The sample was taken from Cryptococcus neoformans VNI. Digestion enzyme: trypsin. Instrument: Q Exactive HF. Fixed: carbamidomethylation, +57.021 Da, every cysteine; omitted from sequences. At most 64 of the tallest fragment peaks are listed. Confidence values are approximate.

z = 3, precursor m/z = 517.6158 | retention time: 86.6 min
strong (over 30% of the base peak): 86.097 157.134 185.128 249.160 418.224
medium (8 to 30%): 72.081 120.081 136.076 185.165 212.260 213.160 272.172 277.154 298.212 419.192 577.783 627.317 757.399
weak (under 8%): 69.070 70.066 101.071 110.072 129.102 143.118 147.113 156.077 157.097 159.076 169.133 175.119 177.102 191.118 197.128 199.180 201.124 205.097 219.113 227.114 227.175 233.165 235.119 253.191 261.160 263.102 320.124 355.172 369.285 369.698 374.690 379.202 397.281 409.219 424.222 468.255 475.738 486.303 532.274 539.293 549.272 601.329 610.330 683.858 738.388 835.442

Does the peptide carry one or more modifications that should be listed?
No.

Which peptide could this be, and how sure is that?
ALIVGFDPHDTIPR
Reliability: 99%

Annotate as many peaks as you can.
70.066 Imm-P, 72.081 Imm-V, 86.097 Imm-L/I, 110.072 Imm-H, 120.081 Imm-F, 129.102 int VG-CO, 157.097 int VG, 157.134 a2, 175.119 y1, 177.102 int GF-CO, 185.128 b2, 185.165 int IV-CO, 199.180 int LI-CO, 205.097 int GF, 213.160 int IV, 227.175 int LI, 235.119 int PH, 263.102 int FD, 272.172 y2, 298.212 b3, 320.124 int GFD, 369.285 a4, 369.698 y6^2, 397.281 b4, 409.219 y7-H2O^2, 418.224 y7^2, 419.192 int VGFD, 475.738 y8^2, 486.303 y4, 549.272 y9^2, 577.783 y10^2, 601.329 y5, 627.317 y11^2, 683.858 y12^2, 738.388 y6, 835.442 y7

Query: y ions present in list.
y1, y2, y4, y5, y6, y7, y8, y9, y10, y11 and y12.